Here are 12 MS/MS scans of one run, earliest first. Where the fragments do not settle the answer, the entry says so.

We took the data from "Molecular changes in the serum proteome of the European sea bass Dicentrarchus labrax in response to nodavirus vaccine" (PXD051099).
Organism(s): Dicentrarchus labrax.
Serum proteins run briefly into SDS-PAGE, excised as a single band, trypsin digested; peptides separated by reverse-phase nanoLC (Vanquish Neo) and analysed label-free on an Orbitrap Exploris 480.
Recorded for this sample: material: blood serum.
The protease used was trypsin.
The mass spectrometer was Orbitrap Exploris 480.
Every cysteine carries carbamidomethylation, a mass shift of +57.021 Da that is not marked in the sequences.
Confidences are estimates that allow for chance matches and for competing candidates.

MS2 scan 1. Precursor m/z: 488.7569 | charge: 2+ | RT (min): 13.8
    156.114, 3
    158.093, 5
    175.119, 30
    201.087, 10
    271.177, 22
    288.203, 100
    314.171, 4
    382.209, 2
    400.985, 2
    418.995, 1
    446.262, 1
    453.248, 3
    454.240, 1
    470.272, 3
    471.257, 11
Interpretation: not identified

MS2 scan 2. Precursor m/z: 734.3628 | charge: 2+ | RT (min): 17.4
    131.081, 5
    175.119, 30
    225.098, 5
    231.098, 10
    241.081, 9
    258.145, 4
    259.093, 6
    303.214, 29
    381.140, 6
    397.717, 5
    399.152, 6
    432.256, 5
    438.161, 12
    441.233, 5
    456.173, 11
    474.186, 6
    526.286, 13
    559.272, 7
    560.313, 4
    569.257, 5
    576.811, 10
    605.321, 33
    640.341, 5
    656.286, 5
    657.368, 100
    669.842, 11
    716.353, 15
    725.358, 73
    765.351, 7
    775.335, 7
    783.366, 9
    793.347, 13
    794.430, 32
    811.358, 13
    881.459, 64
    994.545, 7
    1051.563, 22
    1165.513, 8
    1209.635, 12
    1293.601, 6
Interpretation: not identified

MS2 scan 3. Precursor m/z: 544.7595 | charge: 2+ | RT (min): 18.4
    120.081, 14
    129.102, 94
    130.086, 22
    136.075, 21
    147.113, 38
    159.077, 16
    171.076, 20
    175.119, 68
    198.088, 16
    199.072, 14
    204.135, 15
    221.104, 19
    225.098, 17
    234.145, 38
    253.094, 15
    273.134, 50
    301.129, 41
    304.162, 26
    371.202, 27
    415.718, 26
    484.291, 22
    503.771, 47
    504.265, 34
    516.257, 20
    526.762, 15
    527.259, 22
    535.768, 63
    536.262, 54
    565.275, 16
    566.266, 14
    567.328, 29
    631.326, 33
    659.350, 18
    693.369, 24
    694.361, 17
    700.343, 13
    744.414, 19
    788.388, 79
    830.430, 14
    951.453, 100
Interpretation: unidentified

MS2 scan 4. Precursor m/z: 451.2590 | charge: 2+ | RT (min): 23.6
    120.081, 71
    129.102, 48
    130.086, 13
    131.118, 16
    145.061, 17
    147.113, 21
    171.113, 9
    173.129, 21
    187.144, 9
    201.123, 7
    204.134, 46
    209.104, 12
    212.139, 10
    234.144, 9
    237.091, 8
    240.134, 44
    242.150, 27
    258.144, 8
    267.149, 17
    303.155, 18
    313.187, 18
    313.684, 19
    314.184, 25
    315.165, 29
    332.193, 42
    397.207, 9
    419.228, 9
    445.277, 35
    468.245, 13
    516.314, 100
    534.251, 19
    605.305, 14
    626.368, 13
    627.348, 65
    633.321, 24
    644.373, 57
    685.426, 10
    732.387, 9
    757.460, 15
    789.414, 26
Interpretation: GSLQAIQGK
Conf.: 0.99
Bonds covered: 7 of 8
Peak labels:
m/z 147.113: y1 +K
m/z 204.134: y2 +G
m/z 332.193: y3 +Q
m/z 445.277: y4 +I
m/z 516.314: y5 +A
m/z 644.373: y6 +Q
m/z 757.460: y7 +L
m/z 145.061: b2 +GS
m/z 258.144: b3 +L
m/z 129.102: y1-H2O
m/z 130.086: y1-NH3
m/z 314.184: y3-H2O
m/z 315.165: y3-NH3
m/z 627.348: y6-NH3
m/z 240.134: b3-H2O
m/z 173.129: internal SL-CO
m/z 201.123: internal SL
m/z 242.150: internal LQ
m/z 313.187: internal LQA
Probable co-eluting peptide: LGVVDGNTK/2 at m/z 451.75, with b2 171.113, y4 419.228, y5 534.251, y6 633.321, y7 732.387, y8 789.414

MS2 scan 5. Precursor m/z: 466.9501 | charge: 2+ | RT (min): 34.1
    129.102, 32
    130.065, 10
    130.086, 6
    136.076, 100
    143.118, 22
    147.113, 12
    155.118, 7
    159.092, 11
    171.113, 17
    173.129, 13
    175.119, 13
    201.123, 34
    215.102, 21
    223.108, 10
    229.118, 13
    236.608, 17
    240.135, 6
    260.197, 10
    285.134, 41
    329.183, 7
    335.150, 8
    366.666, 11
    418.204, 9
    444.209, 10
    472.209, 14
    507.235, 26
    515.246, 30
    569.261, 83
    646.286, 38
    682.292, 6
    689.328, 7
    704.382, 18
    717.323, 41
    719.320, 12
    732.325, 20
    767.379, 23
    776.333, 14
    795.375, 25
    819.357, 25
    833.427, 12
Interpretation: unassigned

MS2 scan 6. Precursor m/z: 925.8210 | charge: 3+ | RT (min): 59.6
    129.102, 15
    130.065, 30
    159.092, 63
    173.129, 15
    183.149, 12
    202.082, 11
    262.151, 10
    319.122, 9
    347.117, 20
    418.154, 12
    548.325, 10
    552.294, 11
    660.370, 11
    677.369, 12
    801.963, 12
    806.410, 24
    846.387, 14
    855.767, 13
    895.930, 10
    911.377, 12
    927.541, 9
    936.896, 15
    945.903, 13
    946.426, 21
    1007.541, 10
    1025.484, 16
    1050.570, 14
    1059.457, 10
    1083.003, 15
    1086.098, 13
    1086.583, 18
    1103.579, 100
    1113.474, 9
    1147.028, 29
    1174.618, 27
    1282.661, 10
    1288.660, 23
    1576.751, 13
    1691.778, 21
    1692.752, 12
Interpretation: unassigned

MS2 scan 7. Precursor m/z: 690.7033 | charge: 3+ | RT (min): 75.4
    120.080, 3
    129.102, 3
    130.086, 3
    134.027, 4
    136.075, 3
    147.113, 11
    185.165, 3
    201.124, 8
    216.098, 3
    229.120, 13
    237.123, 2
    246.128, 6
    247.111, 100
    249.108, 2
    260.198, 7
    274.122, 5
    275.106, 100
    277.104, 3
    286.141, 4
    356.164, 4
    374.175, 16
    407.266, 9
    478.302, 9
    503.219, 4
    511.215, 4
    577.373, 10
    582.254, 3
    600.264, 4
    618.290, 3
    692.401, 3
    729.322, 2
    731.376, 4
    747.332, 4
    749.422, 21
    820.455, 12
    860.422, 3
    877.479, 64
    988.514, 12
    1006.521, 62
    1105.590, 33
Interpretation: not identified
A peptide near this m/z would explain some peaks: CLVEGAGDVAFIK/2 at m/z 689.86, with y1 147.113, y2 260.198, b2 274.122, y3 407.266, y4 478.302, y5 577.373, y6 692.401, y7 749.422, y8 820.455, y9 877.479, y10 1006.521, y11 1105.590

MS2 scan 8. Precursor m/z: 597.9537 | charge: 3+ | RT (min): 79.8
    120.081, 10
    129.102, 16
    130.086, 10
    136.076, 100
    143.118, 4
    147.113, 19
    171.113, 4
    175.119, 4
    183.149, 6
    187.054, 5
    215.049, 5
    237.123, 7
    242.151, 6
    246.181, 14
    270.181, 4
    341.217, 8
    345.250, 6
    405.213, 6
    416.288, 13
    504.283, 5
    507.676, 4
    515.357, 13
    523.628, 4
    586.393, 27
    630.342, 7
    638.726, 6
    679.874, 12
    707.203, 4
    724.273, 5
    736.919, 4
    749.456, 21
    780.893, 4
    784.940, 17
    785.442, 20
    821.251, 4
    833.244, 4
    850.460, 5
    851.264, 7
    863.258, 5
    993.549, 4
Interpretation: not identified

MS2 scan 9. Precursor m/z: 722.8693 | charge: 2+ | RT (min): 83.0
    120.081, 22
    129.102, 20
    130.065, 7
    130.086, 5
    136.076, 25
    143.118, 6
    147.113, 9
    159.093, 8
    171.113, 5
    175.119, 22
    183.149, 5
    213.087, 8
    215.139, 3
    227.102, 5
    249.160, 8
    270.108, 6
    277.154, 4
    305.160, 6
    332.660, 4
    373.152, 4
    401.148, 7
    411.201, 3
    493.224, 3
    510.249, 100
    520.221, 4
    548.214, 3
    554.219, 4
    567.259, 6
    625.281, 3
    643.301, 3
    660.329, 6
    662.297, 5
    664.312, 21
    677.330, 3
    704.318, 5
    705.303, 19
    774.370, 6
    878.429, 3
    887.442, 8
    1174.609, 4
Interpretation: not identified

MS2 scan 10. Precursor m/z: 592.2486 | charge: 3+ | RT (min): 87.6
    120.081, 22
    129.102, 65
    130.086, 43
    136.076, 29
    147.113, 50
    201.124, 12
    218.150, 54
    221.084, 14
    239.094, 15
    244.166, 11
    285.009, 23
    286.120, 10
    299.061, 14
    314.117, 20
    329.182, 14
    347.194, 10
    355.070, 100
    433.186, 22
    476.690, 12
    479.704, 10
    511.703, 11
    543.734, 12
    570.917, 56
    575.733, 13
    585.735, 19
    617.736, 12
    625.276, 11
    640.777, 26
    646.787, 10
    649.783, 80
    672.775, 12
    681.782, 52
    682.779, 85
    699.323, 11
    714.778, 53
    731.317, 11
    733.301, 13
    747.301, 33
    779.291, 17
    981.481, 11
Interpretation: not identified

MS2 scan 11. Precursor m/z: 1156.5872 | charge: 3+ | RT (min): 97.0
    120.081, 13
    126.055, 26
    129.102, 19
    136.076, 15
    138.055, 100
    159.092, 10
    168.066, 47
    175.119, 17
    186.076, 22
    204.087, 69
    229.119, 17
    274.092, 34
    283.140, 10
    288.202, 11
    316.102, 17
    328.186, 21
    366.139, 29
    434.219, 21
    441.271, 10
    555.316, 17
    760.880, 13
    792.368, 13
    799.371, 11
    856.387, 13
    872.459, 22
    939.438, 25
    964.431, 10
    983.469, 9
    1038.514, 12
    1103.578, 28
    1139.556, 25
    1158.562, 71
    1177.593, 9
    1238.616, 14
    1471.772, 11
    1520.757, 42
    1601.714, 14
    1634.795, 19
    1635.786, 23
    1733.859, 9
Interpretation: no reliable match

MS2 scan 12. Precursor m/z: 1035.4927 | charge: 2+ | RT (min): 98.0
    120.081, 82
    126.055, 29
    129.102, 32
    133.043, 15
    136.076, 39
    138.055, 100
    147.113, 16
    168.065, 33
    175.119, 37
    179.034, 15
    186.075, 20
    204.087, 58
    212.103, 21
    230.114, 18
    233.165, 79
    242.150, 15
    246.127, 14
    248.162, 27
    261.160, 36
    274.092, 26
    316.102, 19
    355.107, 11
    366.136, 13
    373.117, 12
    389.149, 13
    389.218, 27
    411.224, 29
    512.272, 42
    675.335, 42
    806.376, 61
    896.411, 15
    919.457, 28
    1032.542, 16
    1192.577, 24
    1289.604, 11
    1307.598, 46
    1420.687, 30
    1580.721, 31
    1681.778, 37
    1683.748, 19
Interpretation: no reliable match